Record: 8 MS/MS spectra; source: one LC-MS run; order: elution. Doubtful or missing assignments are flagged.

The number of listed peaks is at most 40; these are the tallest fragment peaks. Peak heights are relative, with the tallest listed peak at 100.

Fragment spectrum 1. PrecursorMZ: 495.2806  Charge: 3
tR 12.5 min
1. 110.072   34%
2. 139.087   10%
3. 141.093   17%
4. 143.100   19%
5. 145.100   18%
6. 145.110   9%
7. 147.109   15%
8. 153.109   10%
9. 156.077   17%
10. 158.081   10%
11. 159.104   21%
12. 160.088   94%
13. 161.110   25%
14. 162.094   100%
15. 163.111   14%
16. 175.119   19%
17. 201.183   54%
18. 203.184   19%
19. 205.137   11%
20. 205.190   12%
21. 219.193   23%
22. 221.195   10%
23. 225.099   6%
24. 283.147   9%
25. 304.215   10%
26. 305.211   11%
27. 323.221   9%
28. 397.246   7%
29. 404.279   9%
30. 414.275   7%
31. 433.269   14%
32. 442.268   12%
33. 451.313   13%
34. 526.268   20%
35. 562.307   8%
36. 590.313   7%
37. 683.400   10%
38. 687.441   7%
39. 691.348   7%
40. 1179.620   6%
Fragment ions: [(304.215, "y2^2"), (305.211, "intact tag"), (397.246, "y4^2"), (433.269, "b1"), (451.313, "y1"), (562.307, "b2"), (691.348, "b3")]
Peptide call: [iTRAQ8plex]-QEEADRK[iTRAQ8plex] 90%
Species: Homo sapiens
Residues whose order the peaks leave open: A4-D5

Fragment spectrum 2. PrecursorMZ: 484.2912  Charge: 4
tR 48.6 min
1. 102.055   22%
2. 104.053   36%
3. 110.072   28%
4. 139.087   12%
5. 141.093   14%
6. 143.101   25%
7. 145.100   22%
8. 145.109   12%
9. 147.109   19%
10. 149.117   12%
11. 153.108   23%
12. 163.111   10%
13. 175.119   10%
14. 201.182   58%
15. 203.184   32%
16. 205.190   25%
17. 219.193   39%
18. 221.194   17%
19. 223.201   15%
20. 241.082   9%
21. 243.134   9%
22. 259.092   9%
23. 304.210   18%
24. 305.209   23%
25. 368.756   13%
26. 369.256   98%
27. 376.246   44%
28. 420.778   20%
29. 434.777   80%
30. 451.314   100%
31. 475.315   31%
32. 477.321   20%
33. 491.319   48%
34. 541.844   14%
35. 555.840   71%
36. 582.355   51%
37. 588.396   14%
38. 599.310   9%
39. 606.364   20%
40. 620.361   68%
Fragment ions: [(102.055, "imm. E"), (104.053, "imm. M"), (241.082, "internal EE-H2O"), (243.134, "internal LE"), (259.092, "internal EE"), (305.209, "intact tag"), (369.256, "b1^2"), (434.777, "b2^2"), (451.314, "y1"), (491.319, "b3^2"), (555.840, "b4^2"), (582.355, "y2"), (620.361, "b5^2")]
Peptide call: [iTRAQ8plex]-K[iTRAQ8plex]MLEEIMK[iTRAQ8plex] 99%
Species: Homo sapiens
Residues whose order the peaks leave open: none

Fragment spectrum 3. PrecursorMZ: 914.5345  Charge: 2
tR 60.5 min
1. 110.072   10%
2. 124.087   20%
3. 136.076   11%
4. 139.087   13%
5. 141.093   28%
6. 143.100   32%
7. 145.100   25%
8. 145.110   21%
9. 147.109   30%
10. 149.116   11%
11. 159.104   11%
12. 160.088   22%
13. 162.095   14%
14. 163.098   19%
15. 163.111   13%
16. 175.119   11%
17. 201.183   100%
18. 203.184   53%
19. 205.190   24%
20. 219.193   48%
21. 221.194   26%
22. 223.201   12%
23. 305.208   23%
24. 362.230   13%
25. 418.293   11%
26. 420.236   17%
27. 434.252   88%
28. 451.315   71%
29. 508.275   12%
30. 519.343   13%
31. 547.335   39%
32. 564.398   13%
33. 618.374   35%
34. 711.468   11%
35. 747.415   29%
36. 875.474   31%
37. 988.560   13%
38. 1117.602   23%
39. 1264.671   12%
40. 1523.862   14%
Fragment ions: [(434.252, "b1"), (451.315, "y1"), (519.343, "a2"), (547.335, "b2"), (564.398, "y2"), (618.374, "b3"), (711.468, "y3"), (747.415, "b4"), (875.474, "b5"), (988.560, "b6"), (1117.602, "b7"), (1264.671, "b8")]
Peptide call: [iTRAQ8plex]-ELAEQLEFIK[iTRAQ8plex] 99%
Species: Homo sapiens
Residues whose order the peaks leave open: none

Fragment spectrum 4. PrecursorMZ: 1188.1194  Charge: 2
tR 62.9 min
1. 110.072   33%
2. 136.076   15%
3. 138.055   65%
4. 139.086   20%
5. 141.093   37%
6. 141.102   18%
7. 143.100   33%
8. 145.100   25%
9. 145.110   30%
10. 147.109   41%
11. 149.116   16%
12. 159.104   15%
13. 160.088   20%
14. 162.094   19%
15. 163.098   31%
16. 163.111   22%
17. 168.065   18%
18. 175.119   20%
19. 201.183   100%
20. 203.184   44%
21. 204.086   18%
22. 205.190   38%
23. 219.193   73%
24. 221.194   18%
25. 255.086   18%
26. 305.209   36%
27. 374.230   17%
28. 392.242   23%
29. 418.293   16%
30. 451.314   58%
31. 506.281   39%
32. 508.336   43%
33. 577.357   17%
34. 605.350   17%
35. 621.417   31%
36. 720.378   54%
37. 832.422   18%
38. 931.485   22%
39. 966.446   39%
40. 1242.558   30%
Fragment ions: [(305.209, "intact tag"), (392.242, "b1"), (451.314, "y1"), (506.281, "b2"), (508.336, "y2"), (577.357, "a3"), (605.350, "b3"), (621.417, "y3"), (720.378, "b4"), (966.446, "b6"), (1242.558, "b8")]
Peptide call: [iTRAQ8plex]-SNVDMDFEVENAVLGK[iTRAQ8plex] 99%
Species: Homo sapiens
Residues whose order the peaks leave open: M5-D6, F7-E8, V9-V13

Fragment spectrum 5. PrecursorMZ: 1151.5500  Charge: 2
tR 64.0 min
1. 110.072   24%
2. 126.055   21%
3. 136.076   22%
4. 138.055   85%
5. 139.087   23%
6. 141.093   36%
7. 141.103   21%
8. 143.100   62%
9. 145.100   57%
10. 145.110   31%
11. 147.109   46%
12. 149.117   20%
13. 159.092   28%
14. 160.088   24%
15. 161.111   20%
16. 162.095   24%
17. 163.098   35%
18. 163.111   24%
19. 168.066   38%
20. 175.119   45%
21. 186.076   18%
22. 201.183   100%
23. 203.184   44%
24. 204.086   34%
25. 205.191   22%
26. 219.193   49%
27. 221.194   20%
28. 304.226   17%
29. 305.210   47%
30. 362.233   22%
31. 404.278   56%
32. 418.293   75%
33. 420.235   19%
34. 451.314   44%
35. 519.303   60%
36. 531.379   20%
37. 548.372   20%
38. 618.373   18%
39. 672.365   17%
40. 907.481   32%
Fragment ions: [(159.092, "imm. W"), (175.119, "y1"), (305.210, "intact tag"), (404.278, "b1"), (519.303, "b2"), (618.373, "b3"), (907.481, "y8")]
Peptide call: [iTRAQ8plex]-VDVMQQC[Carbamidomethyl]DDGWFVGVSR 90%
Species: Homo sapiens
Residues whose order the peaks leave open: M4-D9, G10-S16

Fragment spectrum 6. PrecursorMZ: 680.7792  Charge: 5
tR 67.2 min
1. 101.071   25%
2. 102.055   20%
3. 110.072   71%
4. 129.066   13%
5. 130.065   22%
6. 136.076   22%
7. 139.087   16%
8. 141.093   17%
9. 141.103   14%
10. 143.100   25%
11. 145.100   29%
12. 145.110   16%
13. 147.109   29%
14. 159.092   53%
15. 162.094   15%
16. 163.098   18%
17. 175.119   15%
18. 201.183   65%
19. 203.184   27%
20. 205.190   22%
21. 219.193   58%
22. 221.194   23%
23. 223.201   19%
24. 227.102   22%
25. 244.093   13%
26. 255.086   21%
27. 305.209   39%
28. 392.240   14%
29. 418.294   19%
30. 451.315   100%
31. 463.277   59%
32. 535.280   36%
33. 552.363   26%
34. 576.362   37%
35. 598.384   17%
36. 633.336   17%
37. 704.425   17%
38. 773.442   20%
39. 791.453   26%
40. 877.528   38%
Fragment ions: [(101.071, "imm. Q"), (102.055, "imm. E"), (159.092, "imm. W"), (305.209, "intact tag"), (392.240, "b1"), (451.315, "y1"), (463.277, "b2"), (552.363, "y2"), (576.362, "b3"), (704.425, "b4"), (773.442, "b5-H2O"), (791.453, "b5"), (877.528, "y5")]
Peptide call: [iTRAQ8plex]-SALQSINEWAAQTTDGK[iTRAQ8plex]LPEVTK[iTRAQ8plex] 90%
Species: Homo sapiens
Residues whose order the peaks leave open: I6-L18, P19-V21

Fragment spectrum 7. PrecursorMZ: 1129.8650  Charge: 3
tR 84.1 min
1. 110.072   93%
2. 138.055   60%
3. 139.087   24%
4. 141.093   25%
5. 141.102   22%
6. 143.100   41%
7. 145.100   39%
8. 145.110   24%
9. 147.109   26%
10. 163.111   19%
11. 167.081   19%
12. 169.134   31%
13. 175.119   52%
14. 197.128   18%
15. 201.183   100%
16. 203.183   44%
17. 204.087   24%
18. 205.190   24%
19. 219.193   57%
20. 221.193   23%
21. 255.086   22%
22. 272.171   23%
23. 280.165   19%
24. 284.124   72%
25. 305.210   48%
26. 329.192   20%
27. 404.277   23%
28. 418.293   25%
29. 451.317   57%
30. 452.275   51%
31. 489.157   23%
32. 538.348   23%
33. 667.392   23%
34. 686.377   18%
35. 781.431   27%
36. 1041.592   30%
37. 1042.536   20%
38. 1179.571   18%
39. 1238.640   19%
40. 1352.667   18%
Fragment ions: [(110.072, "imm. H"), (175.119, "y1"), (305.210, "intact tag"), (452.275, "b1"), (781.431, "b4"), (1042.536, "b6"), (1179.571, "b7"), (1352.667, "y11")]
Peptide call: [iTRAQ8plex]-FTLDC[Carbamidomethyl]THPVEDGIMDAANFEQFLQER 60%

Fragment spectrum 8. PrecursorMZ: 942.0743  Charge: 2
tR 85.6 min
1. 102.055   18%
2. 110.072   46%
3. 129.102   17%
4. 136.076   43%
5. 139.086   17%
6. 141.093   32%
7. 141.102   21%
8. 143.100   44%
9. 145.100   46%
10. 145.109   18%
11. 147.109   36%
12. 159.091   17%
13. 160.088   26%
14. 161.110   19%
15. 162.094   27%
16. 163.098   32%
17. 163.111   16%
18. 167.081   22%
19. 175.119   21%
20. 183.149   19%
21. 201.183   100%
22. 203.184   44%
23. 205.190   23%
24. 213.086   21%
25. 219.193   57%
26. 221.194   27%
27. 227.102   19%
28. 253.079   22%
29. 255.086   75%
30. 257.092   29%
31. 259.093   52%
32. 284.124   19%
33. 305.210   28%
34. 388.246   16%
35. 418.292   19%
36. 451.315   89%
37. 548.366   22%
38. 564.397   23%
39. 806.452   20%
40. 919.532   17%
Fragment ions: [(451.315, "y1"), (564.397, "y2"), (806.452, "b5"), (919.532, "b6")]
Peptide call: [iTRAQ8plex]-TLATDILMGVLK[iTRAQ8plex] 90%
Species: Homo sapiens
Residues whose order the peaks leave open: T1-D5, L7-V10

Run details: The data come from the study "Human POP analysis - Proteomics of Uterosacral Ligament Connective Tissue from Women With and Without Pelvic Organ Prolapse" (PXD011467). Sample from Homo sapiens. Tissue ground in liquid nitrogen, extracted in SDS/DTT/Tris buffer at 95 °C with sonication, tryptic digestion, iTRAQ labelling, LC-MS/MS on a Q Exactive. Sample details: material: uterosacral ligament connective tissue. Proteolysis was carried out with trypsin. MS/MS acquired on Q Exactive.